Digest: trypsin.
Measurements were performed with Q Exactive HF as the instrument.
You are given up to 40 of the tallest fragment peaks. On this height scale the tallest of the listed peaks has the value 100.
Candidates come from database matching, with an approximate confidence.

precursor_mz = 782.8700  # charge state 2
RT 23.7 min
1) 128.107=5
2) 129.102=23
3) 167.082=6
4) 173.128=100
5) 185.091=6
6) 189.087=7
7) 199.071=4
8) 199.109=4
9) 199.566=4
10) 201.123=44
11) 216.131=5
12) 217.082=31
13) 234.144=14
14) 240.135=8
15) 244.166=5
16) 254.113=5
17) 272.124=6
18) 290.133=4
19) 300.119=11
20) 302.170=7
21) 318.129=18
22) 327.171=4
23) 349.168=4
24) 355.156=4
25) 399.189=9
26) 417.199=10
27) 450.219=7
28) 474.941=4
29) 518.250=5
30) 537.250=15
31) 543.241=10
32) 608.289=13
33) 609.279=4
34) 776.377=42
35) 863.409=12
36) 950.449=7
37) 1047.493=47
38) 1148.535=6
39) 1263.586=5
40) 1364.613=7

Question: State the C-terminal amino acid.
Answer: It is lysine (K).

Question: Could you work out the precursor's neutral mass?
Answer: It comes to 1563.725 Da, via (m/z − 1.00728) × 2.

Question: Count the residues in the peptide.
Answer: Length: 16 residues.

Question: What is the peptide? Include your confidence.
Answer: TVTDTPSSPAASTDSK (prob. 99%)

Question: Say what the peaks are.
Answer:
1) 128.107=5 ?
2) 129.102=23 y1-H2O
3) 167.082=6 internal-PS-H2O
4) 173.128=100 a2
5) 185.091=6 internal-PS
6) 189.087=7 internal-ST
7) 199.071=4 internal-TD-H2O
8) 199.109=4 internal-TP
9) 199.566=4 ?
10) 201.123=44 b2
11) 216.131=5 y2-H2O
12) 217.082=31 internal-TD
13) 234.144=14 y2
14) 240.135=8 internal-PAA
15) 244.166=5 ?
16) 254.113=5 internal-PSS-H2O
17) 272.124=6 internal-PSS
18) 290.133=4 ?
19) 300.119=11 internal-TDT-H2O
20) 302.170=7 b3
21) 318.129=18 internal-TDT
22) 327.171=4 ?
23) 349.168=4 y3
24) 355.156=4 ?
25) 399.189=9 b4-H2O
26) 417.199=10 b4
27) 450.219=7 y4
28) 474.941=4 ?
29) 518.250=5 b5
30) 537.250=15 y5
31) 543.241=10 internal-PAASTD
32) 608.289=13 y6
33) 609.279=4 ?
34) 776.377=42 y8
35) 863.409=12 y9
36) 950.449=7 y10
37) 1047.493=47 y11
38) 1148.535=6 y12
39) 1263.586=5 ?
40) 1364.613=7 y14

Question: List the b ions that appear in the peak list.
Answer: b2, b3, b4 and b5.

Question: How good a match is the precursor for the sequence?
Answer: Calculated m/z 782.8705 implies an error of -0.6 ppm.

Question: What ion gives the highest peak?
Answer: Peak at m/z 173.128, assigned a2: the first 2 residues (TV), charge 1+, minus CO.